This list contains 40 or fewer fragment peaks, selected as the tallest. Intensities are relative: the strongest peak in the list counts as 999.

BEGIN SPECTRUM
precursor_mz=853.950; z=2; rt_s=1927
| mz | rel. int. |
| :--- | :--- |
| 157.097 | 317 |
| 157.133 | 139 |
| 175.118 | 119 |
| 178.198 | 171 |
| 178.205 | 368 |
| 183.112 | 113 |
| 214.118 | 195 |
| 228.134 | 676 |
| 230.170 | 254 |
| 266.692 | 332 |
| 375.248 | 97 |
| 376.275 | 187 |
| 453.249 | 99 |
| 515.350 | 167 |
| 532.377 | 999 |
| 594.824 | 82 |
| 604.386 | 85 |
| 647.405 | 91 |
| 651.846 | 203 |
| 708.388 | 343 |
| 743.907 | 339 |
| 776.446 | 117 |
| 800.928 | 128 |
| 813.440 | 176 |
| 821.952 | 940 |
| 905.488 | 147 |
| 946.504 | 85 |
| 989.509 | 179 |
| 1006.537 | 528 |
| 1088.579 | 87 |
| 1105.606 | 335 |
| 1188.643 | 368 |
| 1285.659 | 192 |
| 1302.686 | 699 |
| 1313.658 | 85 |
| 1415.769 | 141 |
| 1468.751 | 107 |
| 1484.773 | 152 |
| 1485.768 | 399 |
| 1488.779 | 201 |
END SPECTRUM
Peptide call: GVAINM(ox)VTEEDK(tmt)R
Estimated probability: 99%
Formula: C68[13C]4H124N19[15N]O25S
Backbone bonds with an ion: 9 of 12
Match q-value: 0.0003
Protein match: Eukaryotic initiation factor 4A-I (Eif4a1, P60843)
Measured neutral mass: 1705.885 Da
Residues the ladder does not order: G1-V2, I4-M6
Peaks accounted for: 532.377 is y2+, 821.952 is prec-CH4SO++, 1302.686 is y9-CH4SO+, 228.134 is b3+, 1006.537 is y6+, 1188.643 is y8-CH4SO+, 1105.606 is y7+, 157.097 is b2+, 230.170 is intact tag, 989.509 is y6-NH3+, 515.350 is y2-NH3+, 905.488 is y5+, 1415.769 is y10-CH4SO+, 175.118 is y1+, 776.446 is y4+, 647.405 is y3+, 1088.579 is y7-NH3+

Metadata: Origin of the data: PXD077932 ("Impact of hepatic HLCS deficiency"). Organism: Mus musculus. Experimental condition: run type: fraction series; material: liver; genotype: Hlcs floxed; time: 24 h fasted; tmt mix: eGFP-injected control and iCre-injected Hlcs liver knockout; fraction: 4. Enzyme: trypsin. The fragmentation method was HCD, and the measurements were made on Orbitrap Fusion Lumos.